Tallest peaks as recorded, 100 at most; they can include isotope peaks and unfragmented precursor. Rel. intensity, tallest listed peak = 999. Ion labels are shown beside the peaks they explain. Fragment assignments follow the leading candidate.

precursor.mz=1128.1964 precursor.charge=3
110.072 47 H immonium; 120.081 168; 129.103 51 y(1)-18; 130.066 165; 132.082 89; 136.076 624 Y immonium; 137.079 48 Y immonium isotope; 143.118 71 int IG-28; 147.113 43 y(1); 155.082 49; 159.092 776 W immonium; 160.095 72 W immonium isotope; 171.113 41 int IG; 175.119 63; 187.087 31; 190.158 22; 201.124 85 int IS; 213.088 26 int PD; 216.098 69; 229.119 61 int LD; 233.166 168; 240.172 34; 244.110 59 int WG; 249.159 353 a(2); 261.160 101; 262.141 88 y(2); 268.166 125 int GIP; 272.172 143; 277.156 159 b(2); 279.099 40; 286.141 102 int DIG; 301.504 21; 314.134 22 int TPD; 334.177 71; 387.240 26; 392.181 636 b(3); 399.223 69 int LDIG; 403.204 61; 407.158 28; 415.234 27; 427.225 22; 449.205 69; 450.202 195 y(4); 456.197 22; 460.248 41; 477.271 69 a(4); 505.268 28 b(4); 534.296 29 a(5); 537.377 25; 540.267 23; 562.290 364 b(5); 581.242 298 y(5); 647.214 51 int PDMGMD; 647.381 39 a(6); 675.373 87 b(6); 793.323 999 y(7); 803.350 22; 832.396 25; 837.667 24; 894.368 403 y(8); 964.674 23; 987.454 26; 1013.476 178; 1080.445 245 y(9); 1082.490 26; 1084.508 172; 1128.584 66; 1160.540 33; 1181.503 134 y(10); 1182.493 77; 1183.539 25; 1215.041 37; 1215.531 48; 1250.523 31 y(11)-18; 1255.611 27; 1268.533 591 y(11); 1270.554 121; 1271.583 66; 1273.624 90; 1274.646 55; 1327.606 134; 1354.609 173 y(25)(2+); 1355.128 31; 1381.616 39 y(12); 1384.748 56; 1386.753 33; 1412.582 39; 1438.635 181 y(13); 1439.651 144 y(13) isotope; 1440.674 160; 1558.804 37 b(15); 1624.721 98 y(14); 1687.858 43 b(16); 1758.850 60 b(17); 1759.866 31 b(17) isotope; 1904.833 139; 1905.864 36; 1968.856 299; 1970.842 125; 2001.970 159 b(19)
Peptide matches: {"YLDIGIPLAHGYGSTEAWGISTWTPDMGMDK": "99%"}
Monoisotopic mass: 3381.5686 Da; Precursor mass error: -0.4 ppm; Explained intensity: 68%; From protein: Putative acyl--CoA ligase YdaB (ydaB, P96575); Neutral mass: 3381.567 Da

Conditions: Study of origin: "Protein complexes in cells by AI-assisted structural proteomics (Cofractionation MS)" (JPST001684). The sample originates from Bacillus subtilis subsp. subtilis str. 168. The digesting enzyme was trypsin. Acquisition instrument: Q Exactive.